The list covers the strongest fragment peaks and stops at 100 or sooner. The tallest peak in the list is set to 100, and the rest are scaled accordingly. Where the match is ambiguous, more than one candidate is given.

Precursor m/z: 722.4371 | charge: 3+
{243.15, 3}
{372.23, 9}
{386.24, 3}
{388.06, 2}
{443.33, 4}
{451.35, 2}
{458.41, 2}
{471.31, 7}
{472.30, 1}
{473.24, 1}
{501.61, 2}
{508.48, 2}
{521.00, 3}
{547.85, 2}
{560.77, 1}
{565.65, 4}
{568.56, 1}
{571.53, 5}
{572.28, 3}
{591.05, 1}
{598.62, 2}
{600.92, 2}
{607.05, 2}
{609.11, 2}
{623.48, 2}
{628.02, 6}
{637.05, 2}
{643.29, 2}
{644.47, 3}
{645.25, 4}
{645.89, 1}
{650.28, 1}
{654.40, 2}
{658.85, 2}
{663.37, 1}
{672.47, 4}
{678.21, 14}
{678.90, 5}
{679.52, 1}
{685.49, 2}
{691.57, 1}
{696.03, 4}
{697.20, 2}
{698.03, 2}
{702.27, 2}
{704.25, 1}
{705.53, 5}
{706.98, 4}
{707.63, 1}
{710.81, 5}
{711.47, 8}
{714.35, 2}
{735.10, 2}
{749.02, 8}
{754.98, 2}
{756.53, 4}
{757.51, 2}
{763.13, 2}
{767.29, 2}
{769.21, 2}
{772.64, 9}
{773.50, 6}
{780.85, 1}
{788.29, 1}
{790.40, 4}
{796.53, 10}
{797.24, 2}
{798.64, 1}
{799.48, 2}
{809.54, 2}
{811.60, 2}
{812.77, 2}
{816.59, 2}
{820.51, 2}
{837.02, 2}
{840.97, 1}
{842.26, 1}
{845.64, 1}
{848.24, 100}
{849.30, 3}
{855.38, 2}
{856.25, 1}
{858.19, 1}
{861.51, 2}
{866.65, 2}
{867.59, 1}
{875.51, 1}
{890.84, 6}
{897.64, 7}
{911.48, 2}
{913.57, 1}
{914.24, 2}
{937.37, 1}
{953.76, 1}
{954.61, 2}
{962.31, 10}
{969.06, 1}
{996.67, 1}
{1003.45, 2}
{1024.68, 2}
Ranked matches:
* IEEVPELTLPIIK(tmtpro)PNR - 0.99
Elemental formula: C93[13C]7H170N22[15N]2O28
Calculated mass: 2164.2792 Da
Error: +4.7 ppm
Explained intensity: 43%
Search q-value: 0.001
Protein: PR domain zinc finger protein 10 (PRDM10, Q9NQV6)
Observed mass: 2164.289 Da
Ion assignments: 243.15 = b2, 372.23 = b3, 386.24 = y3, 471.31 = b4, 472.30 = b4 isotope, 628.02 = y8^2, 678.21 = y9^2, 848.24 = y12^2, 897.64 = y13^2, 911.48 = b8, 962.31 = y14^2, 1024.68 = b9

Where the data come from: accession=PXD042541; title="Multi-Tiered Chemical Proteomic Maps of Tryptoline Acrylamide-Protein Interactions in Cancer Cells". Sample organism: Homo sapiens. Recorded for this sample: strain: Ramos; material: cells. The proteins were cleaved with trypsin. Peptides were fragmented with CID. Low-resolution MS/MS; allow 0.5 m/z on fragment masses.